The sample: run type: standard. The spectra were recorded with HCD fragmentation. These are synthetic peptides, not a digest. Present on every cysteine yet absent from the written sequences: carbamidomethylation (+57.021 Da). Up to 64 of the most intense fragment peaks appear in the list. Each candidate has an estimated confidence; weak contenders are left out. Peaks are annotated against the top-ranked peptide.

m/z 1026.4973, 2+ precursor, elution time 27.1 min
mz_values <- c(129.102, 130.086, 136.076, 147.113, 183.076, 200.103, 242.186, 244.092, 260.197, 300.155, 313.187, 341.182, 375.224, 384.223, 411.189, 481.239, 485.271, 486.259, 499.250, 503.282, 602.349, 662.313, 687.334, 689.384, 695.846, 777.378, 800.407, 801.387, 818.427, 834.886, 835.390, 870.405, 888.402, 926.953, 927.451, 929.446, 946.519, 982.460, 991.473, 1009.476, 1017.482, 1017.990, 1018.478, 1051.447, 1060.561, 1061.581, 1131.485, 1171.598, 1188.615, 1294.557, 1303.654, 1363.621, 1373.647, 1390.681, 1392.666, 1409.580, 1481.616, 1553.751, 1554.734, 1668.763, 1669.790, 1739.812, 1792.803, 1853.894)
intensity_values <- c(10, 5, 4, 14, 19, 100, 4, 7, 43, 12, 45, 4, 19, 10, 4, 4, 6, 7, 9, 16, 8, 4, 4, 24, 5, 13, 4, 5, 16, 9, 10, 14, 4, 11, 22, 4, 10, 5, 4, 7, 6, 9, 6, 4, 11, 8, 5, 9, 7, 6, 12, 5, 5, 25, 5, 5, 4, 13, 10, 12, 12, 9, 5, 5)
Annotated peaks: y1-H2O+ 129.102, y1-NH3+ 130.086, Y immonium 136.076, y1+ 147.113, b2-NH3+ 183.076, b2+ 200.103, y2-H2O+ 242.186, internal DQ 244.092, y2+ 260.197, internal LAD 300.155, b3+ 313.187, y3+ 375.224, b4+ 384.223, b5-H2O+ 481.239, y4-H2O+ 485.271, y4-NH3+ 486.259, b5+ 499.250, y4+ 503.282, y5+ 602.349, b6+ 662.313, y12-NH3++ 687.334, y6+ 689.384, y12++ 695.846, y13++ 777.378, y7-H2O+ 800.407, y7-NH3+ 801.387, y7+ 818.427, y14++ 834.886, y14++ isotope 835.390, y15++ 870.405, b16-NH3++ 888.402, y16++ 926.953, y16++ isotope 927.451, y8+ 946.519, y17-NH3++ 982.460, prec-H2O++ 1017.482, prec-NH3++ 1017.990, y9+ 1060.561, y10-NH3+ 1171.598, y10+ 1188.615, y11+ 1303.654, b12+ 1363.621, y12-NH3+ 1373.647, y12+ 1390.681, y13+ 1553.751, y14+ 1668.763, y15+ 1739.812, b16+ 1792.803
Putative peptide: AQLADYSDQNKESVQDLK
Confidence: confident
Runners-up: n/a
Chemical formula: C86H138N24O34 | Calculated monoisotopic mass: 2050.9807 Da | Backbone bonds with an ion: 16 of 17 | Measured neutral mass: 2050.980 Da